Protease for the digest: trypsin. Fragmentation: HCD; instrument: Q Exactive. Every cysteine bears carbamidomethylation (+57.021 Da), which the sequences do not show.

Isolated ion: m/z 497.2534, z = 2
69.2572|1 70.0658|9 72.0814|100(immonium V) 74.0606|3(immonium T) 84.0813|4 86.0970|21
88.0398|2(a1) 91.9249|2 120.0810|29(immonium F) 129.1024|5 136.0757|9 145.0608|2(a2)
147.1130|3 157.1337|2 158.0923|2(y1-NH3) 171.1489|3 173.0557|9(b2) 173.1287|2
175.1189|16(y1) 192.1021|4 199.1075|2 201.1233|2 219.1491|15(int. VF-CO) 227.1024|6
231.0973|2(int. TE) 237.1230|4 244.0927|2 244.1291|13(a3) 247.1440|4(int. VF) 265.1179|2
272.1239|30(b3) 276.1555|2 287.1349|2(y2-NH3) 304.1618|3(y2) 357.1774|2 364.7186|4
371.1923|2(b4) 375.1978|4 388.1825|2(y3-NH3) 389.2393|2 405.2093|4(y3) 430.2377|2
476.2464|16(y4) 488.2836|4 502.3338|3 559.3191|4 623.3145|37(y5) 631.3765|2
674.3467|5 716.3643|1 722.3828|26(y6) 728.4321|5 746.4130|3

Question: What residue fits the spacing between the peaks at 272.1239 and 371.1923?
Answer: Delta = 99.0684; match: valine (V) (residue mass 99.0684).

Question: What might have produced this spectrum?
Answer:
1. DGVVFATER [almost certain]

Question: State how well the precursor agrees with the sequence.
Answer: Since the calculated m/z is 497.2536, the error works out to -0.5 ppm.